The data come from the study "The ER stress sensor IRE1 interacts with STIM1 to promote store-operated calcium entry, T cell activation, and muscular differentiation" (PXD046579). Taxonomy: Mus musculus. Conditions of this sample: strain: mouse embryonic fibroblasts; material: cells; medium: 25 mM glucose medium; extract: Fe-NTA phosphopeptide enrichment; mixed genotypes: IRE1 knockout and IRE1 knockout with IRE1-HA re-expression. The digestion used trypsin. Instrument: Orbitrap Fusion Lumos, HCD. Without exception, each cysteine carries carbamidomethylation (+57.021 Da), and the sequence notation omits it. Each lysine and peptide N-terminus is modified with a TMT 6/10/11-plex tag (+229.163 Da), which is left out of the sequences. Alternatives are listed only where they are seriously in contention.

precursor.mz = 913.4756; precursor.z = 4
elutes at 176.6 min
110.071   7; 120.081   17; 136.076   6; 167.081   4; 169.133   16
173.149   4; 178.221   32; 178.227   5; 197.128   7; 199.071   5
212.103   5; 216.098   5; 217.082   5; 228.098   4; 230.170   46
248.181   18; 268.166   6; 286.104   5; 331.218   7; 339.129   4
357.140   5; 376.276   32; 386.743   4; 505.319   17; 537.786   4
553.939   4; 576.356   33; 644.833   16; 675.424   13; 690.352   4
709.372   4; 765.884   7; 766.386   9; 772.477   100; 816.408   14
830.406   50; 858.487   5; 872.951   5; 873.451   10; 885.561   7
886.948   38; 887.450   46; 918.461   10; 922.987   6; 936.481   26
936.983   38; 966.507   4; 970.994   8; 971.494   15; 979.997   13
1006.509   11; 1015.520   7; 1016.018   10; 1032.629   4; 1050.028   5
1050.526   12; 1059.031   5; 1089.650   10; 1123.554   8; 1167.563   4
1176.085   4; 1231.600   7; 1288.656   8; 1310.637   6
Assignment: TTEELDRVDQNELVSASESQTGFLPVAEK, 99%
Molecular formula: C151[13C]8H258N38[15N]2O57; Monoisotopic mass: 3649.8729 Da; Precursor error: +0.1 ppm; Bonds covered: 21 of 28; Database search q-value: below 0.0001; Protein match: High affinity cationic amino acid transporter 1 (Slc7a1, Q09143); Residues: 439-467; Species: Mus musculus; Residues the ladder does not order: T2-E4, L5-D6, V8-D9, Q10-N11, S19-T21
Annotated peaks: 120.08 [immonium F]; 169.13 [internal-PV-CO]; 197.13 [internal-PV]; 199.07 [internal-SE-H2O]; 216.10 [internal-SQ]; 217.08 [internal-SE]; 230.17 [cleaved tag]; 268.17 [internal-PVA]; 331.22 [b1]; 376.28 [y1]; 386.74 [y5^2]; 505.32 [y2]; 537.79 [b7^2]; 576.36 [y3]; 644.83 [b9^2]; 675.42 [y4]; 690.35 [b4]; 765.88 [b11^2]; 766.39 [b11^2 M+1]; 772.48 [y5]; 830.41 [b12^2]; 885.56 [y6]; 886.95 [b13^2]; 887.45 [b13^2 M+1]; 918.46 [b6]; 936.48 [b14^2]; 936.98 [b14^2 M+1]; 970.99 [b15-H2O^2]; 971.49 [b15-H2O^2 M+1]; 980.00 [b15^2]; 1006.51 [b16-H2O^2]; 1015.52 [b16^2]; 1016.02 [b16^2 M+1]; 1032.63 [y7]; 1050.03 [b17-H2O^2]; 1050.53 [b17-NH3^2]; 1059.03 [b17^2]; 1089.65 [y8]; 1123.55 [b18^2]; 1288.66 [b9]